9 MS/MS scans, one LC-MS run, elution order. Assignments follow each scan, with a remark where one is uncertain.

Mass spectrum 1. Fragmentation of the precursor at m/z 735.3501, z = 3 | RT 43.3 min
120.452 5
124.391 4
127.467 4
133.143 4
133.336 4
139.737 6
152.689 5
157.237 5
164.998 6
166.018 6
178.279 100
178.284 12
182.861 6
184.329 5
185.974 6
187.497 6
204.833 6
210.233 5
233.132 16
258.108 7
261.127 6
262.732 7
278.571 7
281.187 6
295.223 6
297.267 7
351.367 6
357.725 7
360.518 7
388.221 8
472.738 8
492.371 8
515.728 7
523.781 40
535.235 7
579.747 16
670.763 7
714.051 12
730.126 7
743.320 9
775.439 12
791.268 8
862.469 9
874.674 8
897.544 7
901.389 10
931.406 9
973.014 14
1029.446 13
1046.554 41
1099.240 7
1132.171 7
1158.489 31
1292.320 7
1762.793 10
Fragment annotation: {"775.439": "y7+", "388.221": "y7++", "862.469": "y8+", "1046.554": "y10+", "523.781": "y10++", "743.320": "b5+", "901.389": "b7+", "1029.446": "b8+", "1158.489": "b9+", "579.747": "b9++"}
Top hit: M(+15.99)REYFTGQEPSSPSM(+15.99)ALLK (0.90)
Modified residues: oxidation on M1 and oxidation on M15 | Error: -0.2 ppm | Protein: Bacilliredoxin BrxA (brxA, P54170) | Precursor neutral mass: 2203.028 Da

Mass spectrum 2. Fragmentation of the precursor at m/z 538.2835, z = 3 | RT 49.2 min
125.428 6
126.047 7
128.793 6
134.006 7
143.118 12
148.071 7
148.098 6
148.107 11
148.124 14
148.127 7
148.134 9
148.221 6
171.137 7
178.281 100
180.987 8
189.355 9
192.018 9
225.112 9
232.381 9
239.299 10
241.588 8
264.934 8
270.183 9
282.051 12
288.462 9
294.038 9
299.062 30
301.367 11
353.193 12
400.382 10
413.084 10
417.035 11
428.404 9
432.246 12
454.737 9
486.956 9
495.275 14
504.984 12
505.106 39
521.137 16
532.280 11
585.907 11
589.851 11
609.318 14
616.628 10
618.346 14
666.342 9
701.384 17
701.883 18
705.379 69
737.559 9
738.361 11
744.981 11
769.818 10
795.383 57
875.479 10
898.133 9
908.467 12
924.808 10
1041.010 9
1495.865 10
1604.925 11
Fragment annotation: {"432.246": "y4+", "618.346": "y6+", "705.379": "y7+", "353.193": "y7++", "875.479": "y9+", "495.275": "b4+", "609.318": "b6+", "738.361": "b7+", "795.383": "b8+", "908.467": "b9+", "454.737": "b9++", "532.280": "precursor-H2O+++", "270.183": "internal VVA"}
Top hit: HMLIGGEGLSSVVADK (0.90)
Modified residues: none | Error: -0.2 ppm | Protein: Surfactin synthase subunit 1 (srfAA, P27206) | Precursor neutral mass: 1611.829 Da

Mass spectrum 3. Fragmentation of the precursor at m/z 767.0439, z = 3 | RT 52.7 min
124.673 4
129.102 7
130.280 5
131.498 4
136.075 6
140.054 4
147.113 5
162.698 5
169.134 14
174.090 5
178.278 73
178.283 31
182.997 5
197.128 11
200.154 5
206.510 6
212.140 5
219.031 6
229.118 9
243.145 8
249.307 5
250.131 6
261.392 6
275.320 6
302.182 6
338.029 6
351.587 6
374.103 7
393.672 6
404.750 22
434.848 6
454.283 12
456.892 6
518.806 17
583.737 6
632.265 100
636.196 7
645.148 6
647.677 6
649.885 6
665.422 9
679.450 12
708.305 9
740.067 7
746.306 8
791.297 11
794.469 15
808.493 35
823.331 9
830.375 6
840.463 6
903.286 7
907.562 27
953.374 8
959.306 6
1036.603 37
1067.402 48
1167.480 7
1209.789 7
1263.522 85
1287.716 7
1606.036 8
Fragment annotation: {"147.113": "y1+", "708.305": "y6+", "823.331": "y7+", "1067.402": "y9+", "583.737": "y10++", "1263.522": "y11+", "632.265": "y11++", "243.145": "b2+", "679.450": "b6+", "808.493": "b7+", "404.750": "b7++", "907.562": "b8+", "454.283": "b8++", "1036.603": "b9+", "518.806": "b9++", "129.102": "y1-H2O+", "169.134": "internal PV-CO", "197.128": "internal PV", "229.118": "internal EV", "665.422": "internal PILLEV"}
Top hit: NKPILLEVEPVDEDDTDTEK (0.99)
Modified residues: none | Error: -0.7 ppm | Protein: Putative acetyltransferase YjbC (yjbC, O31601) | Precursor neutral mass: 2298.110 Da

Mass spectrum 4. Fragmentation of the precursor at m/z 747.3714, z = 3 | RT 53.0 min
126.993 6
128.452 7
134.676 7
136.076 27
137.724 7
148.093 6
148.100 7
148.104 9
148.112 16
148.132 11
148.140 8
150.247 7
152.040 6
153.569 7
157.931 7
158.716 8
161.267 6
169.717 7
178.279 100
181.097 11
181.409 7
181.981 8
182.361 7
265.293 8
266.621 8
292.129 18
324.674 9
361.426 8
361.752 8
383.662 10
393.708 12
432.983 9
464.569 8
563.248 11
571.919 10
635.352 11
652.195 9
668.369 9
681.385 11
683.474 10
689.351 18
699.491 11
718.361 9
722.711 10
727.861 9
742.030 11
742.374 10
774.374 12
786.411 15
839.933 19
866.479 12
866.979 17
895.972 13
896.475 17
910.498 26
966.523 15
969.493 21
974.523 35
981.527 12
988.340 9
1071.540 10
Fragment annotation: {"689.351": "y6+", "786.411": "y7+", "393.708": "y7++", "895.972": "y16++", "969.493": "y17++", "718.361": "y19+++", "563.248": "b5+", "774.374": "y14-NH3++", "896.475": "y16++ iso1"}
Top hit: SSQM(+15.99)LIQVGHDIEPDQLASR (0.90)
Modified residues: oxidation on M4 | Error: +0.9 ppm | Protein: Transcription-repair-coupling factor (mfd, P37474) | Precursor neutral mass: 2239.092 Da

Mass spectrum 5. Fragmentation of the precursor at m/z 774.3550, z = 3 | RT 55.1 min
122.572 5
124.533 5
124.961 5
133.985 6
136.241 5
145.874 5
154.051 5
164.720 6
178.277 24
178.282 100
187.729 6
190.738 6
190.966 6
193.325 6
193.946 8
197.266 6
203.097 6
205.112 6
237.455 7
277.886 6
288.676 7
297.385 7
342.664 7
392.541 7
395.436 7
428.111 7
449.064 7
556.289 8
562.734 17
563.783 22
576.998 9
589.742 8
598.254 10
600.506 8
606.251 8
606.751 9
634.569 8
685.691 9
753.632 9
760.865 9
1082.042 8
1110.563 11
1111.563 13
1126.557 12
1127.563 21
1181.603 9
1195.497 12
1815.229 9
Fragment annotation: {"1126.557": "y9+", "563.783": "y9++", "562.734": "b12++", "1195.497": "b13+", "598.254": "b13++", "589.742": "b13-NH3++"}
Top hit: ANSGHPGMPM(+15.99)GAAPM(+15.99)AYTLWTK (0.30); else ANSGHPGM(+15.99)PMGAAPM(+15.99)AYTLWTK (0.30)
The fragments leave the site open.
Precursor neutral mass: 2320.043 Da

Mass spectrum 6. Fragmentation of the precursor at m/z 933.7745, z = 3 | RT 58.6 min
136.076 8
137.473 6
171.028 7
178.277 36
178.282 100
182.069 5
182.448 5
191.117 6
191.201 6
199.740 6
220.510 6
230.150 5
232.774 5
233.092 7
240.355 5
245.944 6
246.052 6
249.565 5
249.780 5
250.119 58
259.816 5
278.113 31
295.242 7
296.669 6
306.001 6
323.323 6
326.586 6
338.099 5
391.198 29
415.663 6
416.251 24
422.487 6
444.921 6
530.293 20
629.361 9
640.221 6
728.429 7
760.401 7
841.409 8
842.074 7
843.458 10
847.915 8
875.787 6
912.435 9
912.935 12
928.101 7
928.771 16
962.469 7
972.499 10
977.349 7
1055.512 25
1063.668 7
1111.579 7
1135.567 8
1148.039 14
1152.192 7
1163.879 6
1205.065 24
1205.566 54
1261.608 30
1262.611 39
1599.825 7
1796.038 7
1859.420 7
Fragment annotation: {"416.251": "y4+", "530.293": "y5+", "629.361": "y6+", "728.429": "y7+", "843.458": "y8+", "972.499": "y9+", "1135.567": "y10+", "847.915": "y15++", "912.435": "y16++", "1148.039": "y20++", "1205.065": "y21++", "1261.608": "y22++", "841.409": "y22+++", "278.113": "b2+", "391.198": "b3+", "230.150": "y2-H2O+", "250.119": "a2+", "928.101": "precursor-NH3+++", "136.076": "Imm-Y", "912.935": "y16++ iso1", "1205.566": "y21++ iso1"}
Top hit: NYINGEWVESKTDQYEDVVNPATK (0.99)
Modified residues: none | Error: -0.7 ppm | Protein: Malonate-semialdehyde dehydrogenase (iolA, P42412) | Precursor neutral mass: 2798.302 Da

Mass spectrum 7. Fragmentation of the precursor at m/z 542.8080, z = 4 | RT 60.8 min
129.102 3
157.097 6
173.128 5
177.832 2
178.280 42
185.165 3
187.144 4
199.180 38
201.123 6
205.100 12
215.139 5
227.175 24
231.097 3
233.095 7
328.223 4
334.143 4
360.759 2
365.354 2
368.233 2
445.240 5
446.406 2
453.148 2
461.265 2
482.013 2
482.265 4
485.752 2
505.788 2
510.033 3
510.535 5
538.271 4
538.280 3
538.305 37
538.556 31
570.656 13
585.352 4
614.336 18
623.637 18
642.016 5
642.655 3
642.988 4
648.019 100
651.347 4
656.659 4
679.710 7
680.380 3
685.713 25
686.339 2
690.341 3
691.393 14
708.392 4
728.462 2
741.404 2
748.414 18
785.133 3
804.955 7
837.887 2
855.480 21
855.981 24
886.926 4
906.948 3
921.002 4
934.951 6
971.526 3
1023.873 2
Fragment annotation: {"445.240": "y5+", "585.352": "y11++", "691.393": "y13++", "461.265": "y13+++", "748.414": "y14++", "804.955": "y15++", "855.480": "y16++", "570.656": "y16+++", "921.002": "y17++", "614.336": "y17+++", "971.526": "y18++", "648.019": "y18+++", "685.713": "y19+++", "227.175": "b2+", "328.223": "b3+", "129.102": "y1-H2O+", "199.180": "a2+", "538.305": "precursor-H2O++++", "538.556": "precursor-NH3++++", "187.144": "internal LT-CO", "205.100": "internal TM-CO", "215.139": "internal LT", "233.095": "internal TM", "334.143": "internal TMT", "855.981": "y16++ iso1"}
Top hit: ILTMTINPDKIRDVIGPSGK (0.90)
Modified residues: none | Error: -0.3 ppm | Protein: Polyribonucleotide nucleotidyltransferase (pnp, P50849) | Precursor neutral mass: 2167.203 Da

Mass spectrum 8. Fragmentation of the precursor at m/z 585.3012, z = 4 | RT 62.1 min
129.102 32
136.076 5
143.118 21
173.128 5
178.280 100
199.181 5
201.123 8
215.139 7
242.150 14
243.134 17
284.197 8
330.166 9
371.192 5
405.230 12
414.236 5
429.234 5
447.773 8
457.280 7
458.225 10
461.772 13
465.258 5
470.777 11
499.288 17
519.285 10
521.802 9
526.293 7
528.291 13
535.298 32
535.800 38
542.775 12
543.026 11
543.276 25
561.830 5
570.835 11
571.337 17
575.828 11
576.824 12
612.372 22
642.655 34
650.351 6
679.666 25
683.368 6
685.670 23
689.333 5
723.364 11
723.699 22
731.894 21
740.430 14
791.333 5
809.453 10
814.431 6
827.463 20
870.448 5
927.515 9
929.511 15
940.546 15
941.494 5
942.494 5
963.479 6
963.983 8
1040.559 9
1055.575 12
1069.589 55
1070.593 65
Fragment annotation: {"650.351": "y6+", "683.368": "y12++", "731.894": "y13++", "870.448": "y15++", "963.479": "y17++", "642.655": "y17+++", "685.670": "y18+++", "723.364": "y19+++", "542.775": "y19++++", "284.197": "b3+", "129.102": "y1-H2O+", "143.118": "a2+", "136.076": "Imm-Y", "543.026": "y19++++ iso1", "543.276": "y19++++ iso2", "723.699": "y19+++ iso1", "963.983": "y17++ iso1"}
Top hit: GLIEGENYPHLSQHIGEFLGK (0.90)
Modified residues: none | Error: +0.1 ppm | Protein: Methylthioribose kinase (mtnK, O31663) | Precursor neutral mass: 2337.176 Da

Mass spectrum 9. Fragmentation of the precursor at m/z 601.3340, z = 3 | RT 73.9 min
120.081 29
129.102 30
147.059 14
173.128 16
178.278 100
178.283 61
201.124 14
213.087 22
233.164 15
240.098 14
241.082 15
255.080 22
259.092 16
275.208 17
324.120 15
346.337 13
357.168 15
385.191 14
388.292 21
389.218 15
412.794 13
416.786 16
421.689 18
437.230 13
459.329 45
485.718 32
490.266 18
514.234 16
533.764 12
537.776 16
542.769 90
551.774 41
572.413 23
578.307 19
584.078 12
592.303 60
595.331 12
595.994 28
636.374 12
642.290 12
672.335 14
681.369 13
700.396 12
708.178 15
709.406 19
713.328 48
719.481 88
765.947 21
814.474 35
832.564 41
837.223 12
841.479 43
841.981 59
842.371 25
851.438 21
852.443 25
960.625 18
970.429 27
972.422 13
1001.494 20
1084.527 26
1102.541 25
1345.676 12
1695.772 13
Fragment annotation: {"275.208": "y2+", "388.292": "y3+", "459.329": "y4+", "572.413": "y5+", "719.481": "y6+", "832.564": "y7+", "416.786": "y7++", "960.625": "y8+", "709.406": "y12++", "765.947": "y13++", "814.474": "y14++", "385.191": "b3+", "514.234": "b4+", "642.290": "b5+", "713.328": "b6+", "842.371": "b7+", "970.429": "b8+", "129.102": "y1-H2O+", "636.374": "y11-NH3++", "700.396": "y12-H2O++", "147.059": "a1+", "595.331": "precursor-H2O+++", "389.218": "internal QLF", "120.081": "Imm-F"}
Top hit: C[+71.0371]PIEQAEQLFIALKK (0.90)
Protein: Uncharacterized peptidase YuxL (yuxL, P39839) | Precursor neutral mass: 1800.980 Da

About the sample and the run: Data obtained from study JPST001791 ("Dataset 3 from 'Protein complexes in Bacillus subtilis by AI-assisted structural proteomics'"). The sample originates from Bacillus subtilis subsp. subtilis str. 168. In-cell crosslinking mass spectrometry with the cleavable crosslinker DSSO was used to map protein-protein interactions in Bacillus subtilis. For this dataset the soluble proteome of crosslinked cells was separated by protein size exclusion chromatography into pools, each digested, with crosslinked peptides enriched and fractionated by cation exchange and peptide size exclusion chromatography before LC-MS; results were used to validate AlphaFold-Multimer models. Sample conditions: strain: 168; material: cells, soluble proteome; treatment: in-cell crosslinking with DSSO; extract: crosslinked peptides enriched by cation exchange and size exclusion chromatography. The proteins underwent trypsin digestion. Mass spectrometer used: Orbitrap Fusion Lumos.